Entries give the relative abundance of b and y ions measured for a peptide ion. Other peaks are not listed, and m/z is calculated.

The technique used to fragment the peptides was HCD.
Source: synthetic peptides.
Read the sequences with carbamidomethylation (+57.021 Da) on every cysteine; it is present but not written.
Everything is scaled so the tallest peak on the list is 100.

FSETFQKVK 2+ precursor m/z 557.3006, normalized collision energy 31
- 147.113[61] <y1>
- 235.108[50] <b2>
- 246.181[19] <y2>
- 364.150[9] <b3>
- 374.276[27] <y3>
- 375.729[8] <y6^2+>
- 440.250[26] <y7^2+>
- 465.198[11] <b4>
- 483.766[100] <y8^2+>
- 502.335[23] <y4>
- 612.266[3] <b5>
- 649.403[48] <y5>
- 740.325[6] <b6>
- 750.451[79] <y6>
- 868.420[6] <b7>
- 879.493[84] <y7>
- 966.525[79] <y8>

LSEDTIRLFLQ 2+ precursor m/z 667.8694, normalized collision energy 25
- 147.076[23] <y1>
- 201.123[31] <b2>
- 260.160[29] <y2>
- 330.166[5] <b3>
- 407.229[6] <y3>
- 408.217[5] <b7^2+>
- 445.193[12] <b4>
- 464.759[14] <b8^2+>
- 503.290[5] <y8^2+>
- 520.313[4] <y4>
- 538.293[54] <b9^2+>
- 546.241[9] <b5>
- 567.811[2] <y9^2+>
- 594.835[54] <b10^2+>
- 676.414[26] <y5>
- 789.498[16] <y6>
- 815.426[25] <b7>
- 890.546[16] <y7>
- 928.510[39] <b8>
- 1005.573[29] <y8>
- 1075.578[100] <b9>
- 1134.615[35] <y9>
- 1188.662[86] <b10>
- 1221.647[25] <y10>

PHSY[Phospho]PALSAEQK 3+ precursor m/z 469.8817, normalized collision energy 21
- 147.113[5] <y1>
- 235.119[1] <b2>
- 275.171[4] <y2>
- 281.645[13] <y5^2+>
- 283.094[1] <b4^2+>
- 331.620[14] <b5^2+>
- 338.187[22] <y6^2+>
- 367.139[16] <b6^2+>
- 404.214[6] <y3>
- 422.232[12] <y8^2+>
- 423.681[12] <b7^2+>
- 467.197[8] <b8^2+>
- 475.251[19] <y4>
- 562.283[100] <y5>
- 565.181[28] <b4>
- 675.367[24] <y6>
- 733.271[99] <b6>
- 746.404[4] <y7>
- 846.355[11] <b7>

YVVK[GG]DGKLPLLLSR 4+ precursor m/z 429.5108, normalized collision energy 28
- 175.119[13] <y1>
- 188.121[4] <y3^2+>
- 244.663[4] <y4^2+>
- 262.151[32] <y2>
- 263.139[43] <b2>
- 302.676[5] <b4^2+>
- 349.732[16] <y6^2+>
- 362.207[6] <b3>
- 372.213[6] <b9^3+>
- 375.235[100] <y3>
- 409.908[6] <b10^3+>
- 451.945[4] <y11^3+>
- 452.748[2] <b7^2+>
- 484.968[13] <y12^3+>
- 485.297[11] <b12^3+>
- 488.319[60] <y4>
- 498.832[3] <y9^2+>
- 509.290[10] <b8^2+>
- 556.345[15] <y10^2+>
- 557.816[9] <b9^2+>
- 601.403[8] <y5>
- 604.345[4] <b4>
- 614.358[8] <b10^2+>
- 670.900[2] <b11^2+>
- 677.414[5] <y11^2+>
- 698.456[26] <y6>
- 727.443[2] <b12^2+>
- 811.540[2] <y7>
- 904.489[3] <b7>
- 1017.573[3] <b8>

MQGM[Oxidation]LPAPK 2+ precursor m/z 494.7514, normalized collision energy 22
- 147.113[2] <y1>
- 244.166[14] <y2>
- 260.106[47] <b2>
- 315.203[1] <y3>
- 317.128[3] <b3>
- 412.255[13] <y4>
- 429.231[22] <y8^2+>
- 464.163[4] <b4>
- 525.340[5] <y5>
- 577.247[5] <b5>
- 672.375[3] <y6>
- 729.396[100] <y7>
- 745.337[7] <b7>
- 857.455[17] <y8>

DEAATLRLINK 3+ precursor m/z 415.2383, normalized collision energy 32
- 147.113[74] <y1>
- 245.077[100] <b2>
- 261.156[58] <y2>
- 316.114[9] <b3>
- 322.216[6] <y5^2+>
- 374.240[11] <y3>
- 378.758[28] <y6^2+>
- 429.282[61] <y7^2+>
- 464.801[74] <y8^2+>
- 487.324[6] <y4>
- 500.319[80] <y9^2+>
- 564.840[3] <y10^2+>
- 643.425[12] <y5>
- 756.509[25] <y6>
- 857.557[38] <y7>
- 928.594[10] <y8>

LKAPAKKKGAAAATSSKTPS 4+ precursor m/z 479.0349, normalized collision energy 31
- 106.050[1] <y1>
- 203.103[100] <y2>
- 242.186[54] <b2>
- 260.142[2] <y5^2+>
- 303.658[12] <y6^2+>
- 304.150[30] <y3>
- 313.223[35] <b3>
- 354.182[10] <y7^2+>
- 355.569[2] <b11^3+>
- 379.249[18] <b12^3+>
- 402.928[25] <b13^3+>
- 432.245[9] <y4>
- 436.610[8] <b14^3+>
- 497.332[2] <b10^2+>
- 519.277[22] <y5>
- 532.851[4] <b11^2+>
- 568.369[11] <b12^2+>
- 571.012[2] <b18^3+>
- 603.888[18] <b13^2+>
- 606.309[22] <y6>
- 654.411[4] <b14^2+>
- 707.357[6] <y7>
- 741.444[2] <b16^2+>

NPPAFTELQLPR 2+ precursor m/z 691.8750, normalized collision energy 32
- 175.119[2] <y1>
- 212.103[11] <b2>
- 272.172[14] <y2>
- 309.156[6] <b3>
- 380.193[4] <b4>
- 385.256[8] <y3>
- 513.314[9] <y4>
- 527.261[1] <b5>
- 586.327[21] <y10^2+>
- 626.398[15] <y5>
- 634.854[94] <y11^2+>
- 755.441[18] <y6>
- 856.489[35] <y7>
- 1003.557[39] <y8>
- 1074.594[30] <y9>
- 1171.647[100] <y10>

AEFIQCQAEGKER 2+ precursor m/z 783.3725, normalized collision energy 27
- 201.087[17] <b2>
- 348.155[83] <b3>
- 461.239[17] <b4>
- 489.278[33] <y4>
- 553.256[33] <y9^2+>
- 609.798[50] <y10^2+>
- 618.321[17] <y5>
- 683.333[100] <y11^2+>
- 689.358[33] <y6>
- 817.416[33] <y7>
- 977.447[83] <y8>
- 1105.505[83] <y9>

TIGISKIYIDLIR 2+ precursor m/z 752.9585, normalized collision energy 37
- 175.119[34] <y1>
- 215.139[54] <b2>
- 272.160[86] <b3>
- 288.203[6] <y2>
- 385.245[4] <b4>
- 401.287[59] <y3>
- 516.314[14] <y4>
- 517.324[5] <y8^2+>
- 560.840[4] <y9^2+>
- 629.398[20] <y5>
- 645.893[6] <y11^2+>
- 713.456[5] <b7>
- 792.461[96] <y6>
- 905.545[80] <y7>
- 1033.641[36] <y8>
- 1120.672[100] <y9>
- 1233.757[8] <y10>
- 1290.778[53] <y11>

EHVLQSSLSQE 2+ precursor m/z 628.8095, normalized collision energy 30
- 148.060[64] <y1>
- 267.109[64] <b2>
- 276.119[67] <y2>
- 304.164[8] <b5^2+>
- 363.151[76] <y3>
- 366.177[100] <b3>
- 391.196[9] <b7^2+>
- 476.235[12] <y4>
- 479.261[58] <b4>
- 491.254[20] <b9^2+>
- 555.283[7] <b10^2+>
- 563.267[6] <y5>
- 607.320[79] <b5>
- 694.352[57] <b6>
- 781.384[81] <b7>
- 891.442[6] <y8>
- 894.468[78] <b8>
- 981.500[57] <b9>
- 1109.559[13] <b10>